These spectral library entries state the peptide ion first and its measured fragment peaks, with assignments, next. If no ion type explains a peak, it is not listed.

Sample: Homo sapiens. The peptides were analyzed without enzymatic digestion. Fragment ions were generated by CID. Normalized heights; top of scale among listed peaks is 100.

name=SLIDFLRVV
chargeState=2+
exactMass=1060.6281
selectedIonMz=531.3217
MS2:
173.129=32 = a2
201.123=24 = b2
217.155=23 = y2
314.207=22 = b3
373.256=51 = y3
423.248=32 = b7++
429.234=16 = b4
431.263=30 = y7++
463.777=7 = b8-H2O++
472.782=68 = b8++
486.340=48 = y4
558.291=9 = b5-H2O
576.303=23 = b5
633.409=34 = y5
671.377=11 = b6-H2O
689.388=26 = b6
748.436=100 = y6
845.488=90 = b7
861.520=82 = y7
944.557=72 = b8
Estimated probability: 99%

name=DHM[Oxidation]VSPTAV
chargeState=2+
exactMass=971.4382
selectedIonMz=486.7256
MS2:
189.123=6 = y2
387.223=24 = y4
419.181=46 = b8-H2O++
428.186=100 = b8++
499.196=13 = b4
586.229=29 = b5
619.284=12 = b6-CH4SO
784.329=14 = b7
855.365=33 = b8
Estimated probability: 95%

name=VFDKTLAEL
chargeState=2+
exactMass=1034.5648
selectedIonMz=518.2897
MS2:
173.092=3 = int(AE-CO)
201.087=5 = int(AE)
219.149=26 = a2
243.134=15 = y2-H2O
247.144=21 = b2
261.144=5 = y2
314.171=2 = y3-H2O
332.181=10 = y3
362.171=5 = b3
388.222=2 = b7++
391.198=2 = int(FDK)
443.737=9 = b8-H2O++
445.264=3 = y4
452.743=27 = b8++
468.755=2 = y8++
490.266=3 = b4
546.314=3 = y5
591.314=4 = b5
674.409=7 = y6
686.388=3 = b6-H2O
704.398=26 = b6
771.425=7 = y7-H2O
775.435=36 = b7
789.435=100 = y7
886.472=2 = b8-H2O
904.478=58 = b8
936.504=10 = y8
Estimated probability: 99%

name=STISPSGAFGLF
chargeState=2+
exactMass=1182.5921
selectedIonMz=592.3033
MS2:
284.161=10 = b3-H2O
313.153=4 = int(PSGA)
336.192=10 = y3
371.193=13 = b4-H2O
389.203=44 = b4
483.260=38 = y4
554.298=5 = y5
573.288=6 = b6
611.319=6 = y6
630.314=6 = b7
683.333=8 = b8-H2O
701.347=34 = b8
795.404=100 = y8
830.408=4 = b9-H2O
848.415=26 = b9
882.435=37 = y9
905.439=8 = b10
1000.510=7 = b11-H2O
1018.524=51 = b11
Estimated probability: 99%